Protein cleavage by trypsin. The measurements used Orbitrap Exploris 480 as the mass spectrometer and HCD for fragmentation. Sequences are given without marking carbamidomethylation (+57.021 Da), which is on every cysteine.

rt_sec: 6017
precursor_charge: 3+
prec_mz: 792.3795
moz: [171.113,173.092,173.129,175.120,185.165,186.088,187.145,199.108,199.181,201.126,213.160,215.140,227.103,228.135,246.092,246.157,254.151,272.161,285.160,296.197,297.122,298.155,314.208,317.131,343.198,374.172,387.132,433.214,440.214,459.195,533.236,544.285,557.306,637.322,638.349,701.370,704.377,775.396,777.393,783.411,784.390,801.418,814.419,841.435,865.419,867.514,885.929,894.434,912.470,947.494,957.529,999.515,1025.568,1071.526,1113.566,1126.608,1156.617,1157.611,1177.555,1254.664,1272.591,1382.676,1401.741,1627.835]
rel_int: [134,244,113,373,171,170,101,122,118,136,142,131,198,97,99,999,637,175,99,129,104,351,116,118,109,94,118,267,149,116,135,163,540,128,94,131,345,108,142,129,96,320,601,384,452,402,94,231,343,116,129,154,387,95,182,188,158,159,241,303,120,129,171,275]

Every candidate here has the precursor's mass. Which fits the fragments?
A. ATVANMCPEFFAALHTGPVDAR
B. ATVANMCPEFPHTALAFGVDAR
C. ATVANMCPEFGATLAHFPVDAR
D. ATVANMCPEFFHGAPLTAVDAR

C

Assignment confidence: high, 99%
Ion assignments: 171.113 (internal VA) | 173.092 (b(2)) | 173.129 (internal TV-28) | 175.120 (y(1)) | 186.088 (internal AN) | 187.145 (internal TL-28) | 199.108 (internal PE-28) | 201.126 (internal TV) | 215.140 (internal TL) | 227.103 (internal PE) | 246.092 (internal NM) | 246.157 (y(2)) | 254.151 (b(3)-18) | 272.161 (b(3)) | 317.131 (internal ANM) | 343.198 (b(4)) | 374.172 (internal PEF) | 387.132 (internal CPE) | 440.214 (b(5)-17) | 557.306 (y(5)) | 701.370 (y(13)^2) | 704.377 (y(6)) | 814.419 (y(15)^2) | 841.435 (y(7)) | 885.929 (y(16)-17^2) | 894.434 (y(16)^2) | 912.470 (y(8)) | 1025.568 (y(9)) | 1126.608 (y(10)) | 1254.664 (y(12)) | 1401.741 (y(13)) | 1627.835 (y(15))
Another precursor seems to contribute: IVTLMSAPIIPNSAR/2 at m/z 791.95, with 213.160 (b(2)) | 314.208 (b(3)) | 544.285 (y(5)) | 867.514 (y(8)) | 1156.617 (y(11))